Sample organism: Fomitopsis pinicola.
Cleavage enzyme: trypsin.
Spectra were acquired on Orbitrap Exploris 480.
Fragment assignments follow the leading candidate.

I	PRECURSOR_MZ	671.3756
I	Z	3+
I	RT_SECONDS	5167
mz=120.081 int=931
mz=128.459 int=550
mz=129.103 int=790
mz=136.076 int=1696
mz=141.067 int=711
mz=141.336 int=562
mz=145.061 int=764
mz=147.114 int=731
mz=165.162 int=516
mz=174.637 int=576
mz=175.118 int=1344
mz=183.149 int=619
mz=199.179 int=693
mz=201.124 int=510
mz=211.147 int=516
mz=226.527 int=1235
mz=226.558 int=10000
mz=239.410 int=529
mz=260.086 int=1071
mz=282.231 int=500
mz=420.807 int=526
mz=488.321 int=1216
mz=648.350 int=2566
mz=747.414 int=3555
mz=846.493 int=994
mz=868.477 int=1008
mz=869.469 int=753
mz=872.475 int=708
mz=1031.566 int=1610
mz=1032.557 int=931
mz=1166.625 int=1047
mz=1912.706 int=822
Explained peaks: 175.118 y1+ +R, 488.321 y4+ +SLL, 648.350 y5+ +C[+57.0215], 747.414 y6+ +V, 846.493 y7+ +V, 1031.566 y10+ +GGA, 868.477 b8+, 1166.625 b12+, 136.076 Imm-Y
Peptide candidates:
  YGLIHNIGIGGAVVC[+57.0215]SLLR - fairly confident
Mods: carbamidomethylation on C15
Elemental formula: C90H150N26O24S
Calculated mass: 2011.1037 Da
Bond coverage: 7 of 18
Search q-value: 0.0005
Source protein: Thiolase-like protein (FOMPIDRAFT_1124121, S8E890)
Location: 394-412
Order not fixed by the main ion series: Y1-G8, G10-A12, S16-L18